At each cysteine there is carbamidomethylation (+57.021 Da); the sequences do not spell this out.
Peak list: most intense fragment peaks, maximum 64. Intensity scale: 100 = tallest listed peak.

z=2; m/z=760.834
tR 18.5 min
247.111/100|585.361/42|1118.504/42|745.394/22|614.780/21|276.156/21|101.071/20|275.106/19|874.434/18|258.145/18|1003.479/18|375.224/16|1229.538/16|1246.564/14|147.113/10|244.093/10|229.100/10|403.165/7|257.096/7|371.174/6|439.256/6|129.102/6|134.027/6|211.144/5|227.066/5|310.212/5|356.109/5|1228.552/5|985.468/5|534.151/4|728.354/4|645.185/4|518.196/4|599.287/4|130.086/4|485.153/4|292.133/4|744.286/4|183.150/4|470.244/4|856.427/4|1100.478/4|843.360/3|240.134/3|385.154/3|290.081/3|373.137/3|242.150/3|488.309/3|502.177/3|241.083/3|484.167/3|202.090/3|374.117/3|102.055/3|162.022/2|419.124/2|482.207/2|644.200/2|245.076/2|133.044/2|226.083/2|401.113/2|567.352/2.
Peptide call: none found
Precursor neutral mass: 1519.653 Da

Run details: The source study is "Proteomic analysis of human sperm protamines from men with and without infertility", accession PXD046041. Species: Homo sapiens. Recorded for this sample: material: sperm; extract: acid-extracted protamines, gel bands of protamine 1 and 2. The digesting enzyme was trypsin. Mass spectrometer used: Orbitrap Fusion Lumos.